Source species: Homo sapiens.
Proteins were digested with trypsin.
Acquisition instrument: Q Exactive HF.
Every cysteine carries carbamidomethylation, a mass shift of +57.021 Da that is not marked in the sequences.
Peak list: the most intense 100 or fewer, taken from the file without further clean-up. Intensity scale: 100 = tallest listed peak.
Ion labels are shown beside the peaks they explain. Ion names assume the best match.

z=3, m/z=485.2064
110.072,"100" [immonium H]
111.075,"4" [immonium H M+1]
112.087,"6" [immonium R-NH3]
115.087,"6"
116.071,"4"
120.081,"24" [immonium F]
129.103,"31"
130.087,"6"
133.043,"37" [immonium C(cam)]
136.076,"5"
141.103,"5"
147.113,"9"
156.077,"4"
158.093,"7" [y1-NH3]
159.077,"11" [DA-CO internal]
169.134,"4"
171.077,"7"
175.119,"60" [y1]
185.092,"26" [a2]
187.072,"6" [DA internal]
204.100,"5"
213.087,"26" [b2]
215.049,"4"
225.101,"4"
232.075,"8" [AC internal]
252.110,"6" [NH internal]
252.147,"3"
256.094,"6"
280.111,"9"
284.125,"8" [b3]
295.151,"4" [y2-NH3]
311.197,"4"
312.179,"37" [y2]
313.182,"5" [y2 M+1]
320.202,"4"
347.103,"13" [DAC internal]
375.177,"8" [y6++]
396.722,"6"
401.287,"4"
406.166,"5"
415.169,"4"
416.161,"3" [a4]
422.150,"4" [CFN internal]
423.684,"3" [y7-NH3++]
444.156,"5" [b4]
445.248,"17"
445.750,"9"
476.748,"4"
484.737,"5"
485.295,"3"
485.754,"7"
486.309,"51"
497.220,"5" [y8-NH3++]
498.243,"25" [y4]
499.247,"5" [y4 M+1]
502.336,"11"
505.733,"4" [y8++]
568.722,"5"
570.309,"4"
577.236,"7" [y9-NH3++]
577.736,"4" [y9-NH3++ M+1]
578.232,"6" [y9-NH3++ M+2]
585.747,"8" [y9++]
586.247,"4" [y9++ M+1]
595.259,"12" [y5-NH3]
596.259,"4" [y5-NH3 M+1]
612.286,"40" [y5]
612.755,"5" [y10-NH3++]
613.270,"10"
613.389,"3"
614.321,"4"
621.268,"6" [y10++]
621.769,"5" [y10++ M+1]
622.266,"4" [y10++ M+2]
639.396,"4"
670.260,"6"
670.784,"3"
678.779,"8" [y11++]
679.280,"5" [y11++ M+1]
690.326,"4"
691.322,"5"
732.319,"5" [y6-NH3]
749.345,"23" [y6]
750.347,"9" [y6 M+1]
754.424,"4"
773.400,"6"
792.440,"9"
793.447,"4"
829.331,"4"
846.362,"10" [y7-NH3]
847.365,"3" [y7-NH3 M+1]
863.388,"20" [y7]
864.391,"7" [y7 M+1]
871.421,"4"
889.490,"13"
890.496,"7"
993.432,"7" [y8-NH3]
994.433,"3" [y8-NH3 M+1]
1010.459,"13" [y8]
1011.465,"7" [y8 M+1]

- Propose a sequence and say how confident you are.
  PDACFNHNGEHR (very high, 99%)

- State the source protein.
  Thrombospondin-1 (THBS1, P07996), residues 596 to 607.

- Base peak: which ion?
  Peak at m/z 110.072, assigned immonium H: the immonium ion of histidine.